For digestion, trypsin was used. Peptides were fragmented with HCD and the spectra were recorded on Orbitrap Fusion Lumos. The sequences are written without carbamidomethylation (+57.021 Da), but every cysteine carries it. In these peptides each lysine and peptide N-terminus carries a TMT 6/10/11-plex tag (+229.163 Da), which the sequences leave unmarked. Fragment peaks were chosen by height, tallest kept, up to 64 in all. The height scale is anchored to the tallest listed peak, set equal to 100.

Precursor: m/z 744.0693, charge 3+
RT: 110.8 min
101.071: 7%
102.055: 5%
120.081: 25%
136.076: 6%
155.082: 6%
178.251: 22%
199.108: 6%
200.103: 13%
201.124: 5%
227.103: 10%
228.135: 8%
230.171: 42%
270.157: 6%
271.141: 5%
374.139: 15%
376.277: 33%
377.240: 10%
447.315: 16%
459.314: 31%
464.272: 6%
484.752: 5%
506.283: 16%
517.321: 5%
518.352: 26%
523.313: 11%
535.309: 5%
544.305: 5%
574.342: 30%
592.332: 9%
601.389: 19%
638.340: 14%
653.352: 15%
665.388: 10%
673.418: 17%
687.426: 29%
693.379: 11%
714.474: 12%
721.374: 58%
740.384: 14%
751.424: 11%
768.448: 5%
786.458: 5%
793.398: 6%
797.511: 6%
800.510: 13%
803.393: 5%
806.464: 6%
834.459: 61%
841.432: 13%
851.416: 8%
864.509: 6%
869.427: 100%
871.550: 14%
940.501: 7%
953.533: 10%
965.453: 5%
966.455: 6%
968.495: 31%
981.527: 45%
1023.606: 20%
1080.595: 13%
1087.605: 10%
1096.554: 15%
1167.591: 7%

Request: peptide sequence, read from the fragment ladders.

A precursor at m/z 744.0693 with charge 3+ means a neutral mass of 2229.186 Da.

y ladder, starting at 19.018 for water plus a proton, read from the C-terminus:
y1 376.277: +357.259 = K(+229.16)
y2 523.313: +147.036 = M(+15.99)
y3 638.340: +115.027 = D
y4 751.424: +113.084 = L/I
y5 864.509: +113.085 = L/I
Subtract the last y ion from the whole peptide (MH+): 1365.68 = residues left unassigned

Reading from the N-terminal end, the b series starts at a proton (1.007):
b1 377.240: +376.233 = F with the terminal +229.16
b2 506.283: +129.043 = E
b3 653.352: +147.069 = F
b4 740.384: +87.032 = S
b5 869.427: +129.043 = E
b6 968.495: +99.068 = V
b7 1096.554: +128.059 = Q
b8 1167.591: +71.037 = A

Across the two ladders, b 1167.591 to the complement of y 864.509: 199.10 = maybe A + Q; order not shown

That gives FEFSEVQA<199.10>LLDM(ox)K; these steps do not settle the rest. Read L as L or I.

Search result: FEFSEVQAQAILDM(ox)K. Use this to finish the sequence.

QA accounts for the 199.10 gap (calc. 199.096).
The peptide's calculated mass is 2229.176 Da.

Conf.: 99%
Fragment annotation:
m/z 376.277: y(1)
m/z 523.313: y(2)
m/z 638.340: y(3)
m/z 751.424: y(4)
m/z 864.509: y(5)
m/z 377.240: b(1)
m/z 506.283: b(2)
m/z 653.352: b(3)
m/z 740.384: b(4)
m/z 869.427: b(5)
m/z 968.495: b(6)
m/z 1096.554: b(7)
m/z 1167.591: b(8)
m/z 459.314: y(2)-64
m/z 574.342: y(3)-64
m/z 687.426: y(4)-64
m/z 800.510: y(5)-64
m/z 871.550: y(6)-64
m/z 851.416: b(5)-18
m/z 841.432: a(5)
m/z 940.501: a(6)
m/z 271.141: int. AQA
m/z 101.071: imm Q
m/z 102.055: imm E
m/z 120.081: imm F
m/z 230.171: whole tag